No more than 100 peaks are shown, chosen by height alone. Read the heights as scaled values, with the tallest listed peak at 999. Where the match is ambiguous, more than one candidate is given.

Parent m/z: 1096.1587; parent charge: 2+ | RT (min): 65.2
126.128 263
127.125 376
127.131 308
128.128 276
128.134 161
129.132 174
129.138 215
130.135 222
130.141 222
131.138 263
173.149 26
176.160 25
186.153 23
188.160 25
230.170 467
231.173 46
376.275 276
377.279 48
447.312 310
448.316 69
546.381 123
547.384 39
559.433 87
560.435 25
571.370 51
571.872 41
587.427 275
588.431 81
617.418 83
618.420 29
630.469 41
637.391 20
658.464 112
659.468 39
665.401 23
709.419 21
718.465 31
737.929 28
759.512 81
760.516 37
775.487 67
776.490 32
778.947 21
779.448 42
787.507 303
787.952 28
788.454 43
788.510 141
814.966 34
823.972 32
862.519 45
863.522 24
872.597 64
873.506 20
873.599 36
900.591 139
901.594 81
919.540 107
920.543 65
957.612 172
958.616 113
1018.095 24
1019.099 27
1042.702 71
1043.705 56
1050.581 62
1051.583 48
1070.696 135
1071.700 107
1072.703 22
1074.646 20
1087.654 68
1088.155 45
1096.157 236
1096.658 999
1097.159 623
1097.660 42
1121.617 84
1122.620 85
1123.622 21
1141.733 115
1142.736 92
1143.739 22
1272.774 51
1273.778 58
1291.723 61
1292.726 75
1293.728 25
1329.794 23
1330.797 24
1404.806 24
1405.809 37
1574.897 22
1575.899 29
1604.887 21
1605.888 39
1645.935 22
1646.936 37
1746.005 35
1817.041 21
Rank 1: [TMT6plex]-K[TMT6plex]AEIGIAMGSGTAVAK[TMT6plex]
Posterior probability: 99%
Mods: a TMT 6/10/11-plex tag on the N-terminus, a TMT 6/10/11-plex tag on K1 and a TMT 6/10/11-plex tag on K16 | Elemental formula: C88[13C]12H174N21[15N]3O27S | Intensity explained: 79% | Cleavages seen: 15 of 15 | Protein: Calcium-transporting ATPase sarcoplasmic/endoplasmic reticulum type (SERCA, P22700) | Precursor neutral mass: 2190.303 Da | Order not fixed by the main ion series: none
Peak annotations: reporter ion 126.128, reporter ion 127.125, reporter ion 127.131, reporter ion 128.128, reporter ion 128.134, reporter ion 129.132, reporter ion 129.138, reporter ion 130.135, reporter ion 130.141, reporter ion 131.138, intact tag 230.170, intact tag M+1 231.173, y(1) 376.275, y(1) M+1 377.279, y(2) 447.312, y(2) M+1 448.316, y(3) 546.381, y(3) M+1 547.384, a(1) 559.433, a(1) M+1 560.435, b(1) 587.427, b(1) M+1 588.431, y(4) 617.418, y(4) M+1 618.420, a(2) 630.469, b(2) 658.464, b(2) M+1 659.468, b(9)++ 665.401, y(5) 718.465, a(3) 759.512, a(3) M+1 760.516, y(6) 775.487, y(6) M+1 776.490, b(12)-H2O++ 778.947, b(3) 787.507, b(12)++ 787.952, b(12)++ M+1 788.454, b(3) M+1 788.510, y(7) 862.519, y(7) M+1 863.522, a(4) 872.597, a(4) M+1 873.599, b(4) 900.591, b(4) M+1 901.594, y(8) 919.540, y(8) M+1 920.543, b(5) 957.612, b(5) M+1 958.616, a(6) 1042.702, a(6) M+1 1043.705, y(9) 1050.581, y(9) M+1 1051.583, b(6) 1070.696, b(6) M+1 1071.700, b(6) M+2 1072.703, precursor-NH3++ 1087.654, precursor-NH3++ M+1 1088.155, precursor++ 1096.157, y(10) 1121.617, y(10) M+1 1122.620, y(10) M+2 1123.622, b(7) 1141.733, b(7) M+1 1142.736, b(7) M+2 1143.739, b(8) 1272.774, b(8) M+1 1273.778, y(12) 1291.723, y(12) M+1 1292.726, y(12) M+2 1293.728, b(9) 1329.794, b(9) M+1 1330.797, y(13) 1404.806, y(13) M+1 1405.809, b(12) 1574.897, b(12) M+1 1575.899, y(15) 1604.887, y(15) M+1 1605.888, b(13) 1645.935, b(13) M+1 1646.936

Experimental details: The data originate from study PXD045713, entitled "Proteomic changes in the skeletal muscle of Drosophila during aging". Species sampled: Drosophila melanogaster. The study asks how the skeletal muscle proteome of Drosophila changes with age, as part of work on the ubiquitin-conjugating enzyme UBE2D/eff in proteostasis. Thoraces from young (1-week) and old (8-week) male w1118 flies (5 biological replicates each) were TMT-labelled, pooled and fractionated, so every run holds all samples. Conditions of this sample: run type: fraction series; strain: w1118; material: thorax (skeletal muscle), male; mixed conditions: age 1 week and 8 weeks; fraction: 6. The digesting enzyme was trypsin. Peptides were fragmented with HCD and the spectra were recorded on Orbitrap Fusion.